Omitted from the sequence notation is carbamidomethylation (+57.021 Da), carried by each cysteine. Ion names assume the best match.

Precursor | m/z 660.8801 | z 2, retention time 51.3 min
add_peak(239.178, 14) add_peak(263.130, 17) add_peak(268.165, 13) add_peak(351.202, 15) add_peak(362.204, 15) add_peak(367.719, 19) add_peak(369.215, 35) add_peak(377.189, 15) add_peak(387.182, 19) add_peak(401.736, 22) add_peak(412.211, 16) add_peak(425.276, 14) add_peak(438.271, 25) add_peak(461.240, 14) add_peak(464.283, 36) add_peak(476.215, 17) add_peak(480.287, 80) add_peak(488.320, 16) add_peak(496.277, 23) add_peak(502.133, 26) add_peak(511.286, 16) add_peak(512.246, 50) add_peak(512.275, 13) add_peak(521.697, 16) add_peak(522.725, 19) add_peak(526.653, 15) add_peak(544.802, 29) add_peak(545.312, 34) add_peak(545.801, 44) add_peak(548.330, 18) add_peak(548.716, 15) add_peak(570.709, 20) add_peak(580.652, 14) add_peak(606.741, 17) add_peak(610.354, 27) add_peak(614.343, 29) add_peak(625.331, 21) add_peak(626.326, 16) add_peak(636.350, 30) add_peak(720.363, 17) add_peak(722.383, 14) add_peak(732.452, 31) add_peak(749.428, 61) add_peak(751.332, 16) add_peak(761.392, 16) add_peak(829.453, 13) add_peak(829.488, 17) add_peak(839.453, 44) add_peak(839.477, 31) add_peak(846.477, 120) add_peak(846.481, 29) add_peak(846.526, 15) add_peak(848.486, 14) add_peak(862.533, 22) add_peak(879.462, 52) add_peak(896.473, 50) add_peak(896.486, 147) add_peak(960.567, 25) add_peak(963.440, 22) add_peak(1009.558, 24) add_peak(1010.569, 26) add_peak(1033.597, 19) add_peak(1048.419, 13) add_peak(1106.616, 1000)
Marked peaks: 268.17 int(PIG) | 369.22 int(PIGT) | 425.28 b4 | 464.28 b5-H2O | 496.28 y9-H2O^2 | 512.25 y4 | 544.80 y10-H2O^2 | 610.35 y11^2 | 625.33 y5 | 839.45 y7 | 879.46 y8-NH3 | 896.49 y8 | 1009.56 y9 | 1010.57 y9 isotope | 1106.62 y10
Assignment: TLPIGTIIHNIE 0.99
Mods: none | Theoretical neutral mass: 1319.7449 Da | Matched intensity: 56% | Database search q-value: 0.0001 | Protein match: Large ribosomal subunit protein uL2 (rplB, B8H4D7) | Residues: 134-145 | Peptide ends: one end was not made by the enzyme | Order not shown by the fragments: T6-I7, H9-E12

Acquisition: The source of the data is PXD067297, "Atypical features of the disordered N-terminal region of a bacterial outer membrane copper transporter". Species of origin: Caulobacter vibrioides NA1000. Experimental condition: strain: NA1000; medium: PYE. Protein digestion was performed with trypsin. Tandem mass spectra were obtained on timsTOF Pro.